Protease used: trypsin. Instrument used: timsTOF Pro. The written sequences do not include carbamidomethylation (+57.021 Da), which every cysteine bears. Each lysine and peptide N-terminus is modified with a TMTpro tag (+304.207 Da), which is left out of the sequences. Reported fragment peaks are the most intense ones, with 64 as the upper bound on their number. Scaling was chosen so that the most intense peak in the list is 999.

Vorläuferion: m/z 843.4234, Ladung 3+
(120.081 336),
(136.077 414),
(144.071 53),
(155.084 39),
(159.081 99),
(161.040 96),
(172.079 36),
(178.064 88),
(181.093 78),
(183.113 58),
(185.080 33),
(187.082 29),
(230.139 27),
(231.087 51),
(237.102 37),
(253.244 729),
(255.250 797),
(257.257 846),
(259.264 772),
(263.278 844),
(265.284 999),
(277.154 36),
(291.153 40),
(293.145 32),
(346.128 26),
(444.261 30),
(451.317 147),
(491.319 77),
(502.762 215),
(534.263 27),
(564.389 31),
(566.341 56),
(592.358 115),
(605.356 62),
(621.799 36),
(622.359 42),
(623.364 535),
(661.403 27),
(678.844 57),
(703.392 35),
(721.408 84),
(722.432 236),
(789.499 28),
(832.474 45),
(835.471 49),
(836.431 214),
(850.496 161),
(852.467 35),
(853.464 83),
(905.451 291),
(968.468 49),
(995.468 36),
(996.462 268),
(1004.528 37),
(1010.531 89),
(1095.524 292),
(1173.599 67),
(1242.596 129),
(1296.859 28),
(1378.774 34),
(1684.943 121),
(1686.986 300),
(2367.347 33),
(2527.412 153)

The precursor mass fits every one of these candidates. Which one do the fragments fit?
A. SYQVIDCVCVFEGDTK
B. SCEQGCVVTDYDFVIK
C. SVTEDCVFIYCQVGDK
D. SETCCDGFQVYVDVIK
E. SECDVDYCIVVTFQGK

Option C, SVTEDCVFIYCQVGDK.

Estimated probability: 0.99
Peak annotations: {"y3": 623.36, "imm(Y)": 136.08, "imm(F)": 120.08, "b7": 1095.52, "b6": 996.46, "y4": 722.43, "b5": 836.43, "y5": 850.50, "y1": 451.32, "b8": 1242.60, "b3": 592.36, "y6": 1010.53, "b4": 721.41, "b2": 491.32, "y7": 1173.60, "y3-H2O": 605.36, "y2": 566.34, "a6": 968.47, "y5-H2O": 832.47, "b4-H2O": 703.39}